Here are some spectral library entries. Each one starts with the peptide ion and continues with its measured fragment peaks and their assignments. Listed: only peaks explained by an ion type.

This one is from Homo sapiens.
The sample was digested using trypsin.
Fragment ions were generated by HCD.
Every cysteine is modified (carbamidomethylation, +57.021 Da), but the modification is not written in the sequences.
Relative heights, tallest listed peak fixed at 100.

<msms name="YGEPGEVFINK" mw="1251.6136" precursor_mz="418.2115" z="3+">
<mz>102.055 120.081 129.102 130.086 136.075 147.112 155.081 187.071 193.097 209.092 219.149 221.091 227.102 228.133 243.146 244.128 247.143 261.156 284.123 350.134 374.239 375.201 376.187 383.192 447.187 476.211 486.197 504.208 521.307 605.257 615.238 620.374 633.250 732.311</mz>
<int>26 76 36 13 26 24 18 16 5 13 11 18 6 7 7 22 11 100 50 26 44 4 4 8 13 6 4 20 70 9 5 17 30 4</int>
<label>"imm E" "imm F" "y1-H2O" "y1-NH3" "imm Y" "y1" "internal PG" "internal GE" "a2" "internal EP-H2O" "internal VF-CO" "b2" "internal EP" "internal IN" "y2-H2O" "y2-NH3" "internal VF" "y2" "internal GEP" "b3" "y3" "internal FIN" "internal EVF" "internal PGEV" "b4" "a5" "b5-H2O" "b5" "y4" "a6" "b6-H2O" "y5" "b6" "b7"</label>
</msms>
Posterior probability: 99%